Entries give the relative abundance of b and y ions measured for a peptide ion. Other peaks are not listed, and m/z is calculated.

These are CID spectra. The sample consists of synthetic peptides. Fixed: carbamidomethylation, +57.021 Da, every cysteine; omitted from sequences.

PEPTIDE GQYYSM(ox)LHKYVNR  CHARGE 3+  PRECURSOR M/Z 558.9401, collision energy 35
186.0873; 900 = b2
340.1979; 200 = y5 2+
349.1506; 500 = b3
408.7274; 200 = y6 2+
465.2694; 200 = y7 2+
538.7871; 200 = y8 2+
551.2936; 300 = y4
582.3032; 2100 = y9 2+
644.2950; 100 = b10 2+
663.8348; 3501 = y10 2+
745.3665; 10000 = y11 2+
746.2814; 9600 = b6

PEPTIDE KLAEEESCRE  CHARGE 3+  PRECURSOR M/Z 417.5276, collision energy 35
148.0604; 400 = y1
221.6366; 100 = b4 2+
232.5997; 700 = y3 2+
242.1863; 1000 = b2
276.1158; 6299 = y4 2+
286.1579; 1200 = b5 2+
304.1616; 1200 = y2
313.2234; 1500 = b3
340.6371; 1801 = y5 2+
350.6792; 6099 = b6 2+
394.1953; 5098 = b7 2+
405.1584; 200 = y6 2+
442.2660; 3000 = b4
464.1922; 4199 = y3
469.6796; 500 = y7 2+
474.2106; 500 = b8 2+
505.1982; 500 = y8 2+
551.2242; 10000 = y4
552.2611; 5801 = b9 2+
561.7402; 300 = y9 2+
571.3086; 3999 = b5
680.2668; 900 = y5
700.3512; 2700 = b6
787.3832; 200 = b7

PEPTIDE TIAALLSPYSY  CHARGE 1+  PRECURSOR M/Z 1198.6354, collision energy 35
432.1765; 312 = y3
470.2973; 521 = b5
529.2293; 3855 = y4
583.3813; 1354 = b6
616.2613; 8853 = y5
670.4134; 6040 = b7
729.3454; 1979 = y6
767.4662; 208 = b8
842.4294; 2396 = y7
913.4666; 2708 = y8
930.5295; 3542 = b9
984.5037; 2605 = y9
1017.5615; 10000 = b10

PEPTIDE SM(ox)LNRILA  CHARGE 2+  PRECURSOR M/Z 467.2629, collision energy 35
203.1390; 700 = y2
235.0747; 400 = b2
316.2231; 100 = y3
348.1588; 300 = b3
350.2292; 200 = y6 2+
366.1971; 1200 = b6 2+
422.7391; 10000 = b7 2+
423.7469; 100 = y7 2+
586.3671; 400 = y5
618.3028; 400 = b5
699.4512; 1200 = y6
731.3868; 2500 = b6
844.4709; 100 = b7

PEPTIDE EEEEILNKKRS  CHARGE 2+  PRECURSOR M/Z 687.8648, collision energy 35
259.0925; 1500 = b2
262.1510; 1300 = y2
373.2376; 200 = y6 2+
388.1351; 400 = b3
390.2459; 3301 = y3
429.7796; 1801 = y7 2+
493.2455; 300 = b8 2+
494.3009; 2000 = y8 2+
517.1777; 1400 = b4
518.3409; 3301 = y4
557.2930; 100 = b9 2+
558.8222; 6401 = y9 2+
623.3435; 3501 = y10 2+
630.2617; 2300 = b5
632.3839; 5698 = y5
635.3435; 10000 = b10 2+
743.3458; 900 = b6
745.4679; 8599 = y6
857.3887; 200 = b7
858.5519; 4099 = y7
985.4836; 400 = b8
987.5945; 1400 = y8
1113.5786; 900 = b9
1116.6372; 700 = y9

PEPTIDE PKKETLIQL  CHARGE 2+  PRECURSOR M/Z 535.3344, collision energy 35
226.1550; 700 = b2
242.1499; 2100 = b4 2+
260.1605; 900 = y2
354.2500; 300 = b3
373.2445; 500 = y3
405.7578; 500 = b7 2+
469.7871; 10000 = b8 2+
483.2926; 400 = b4
486.3286; 400 = y4
584.3402; 300 = b5
587.3763; 200 = y5
697.4243; 1100 = b6
810.5084; 3799 = b7
844.5139; 1200 = y7
938.5670; 100 = b8
972.6088; 100 = y8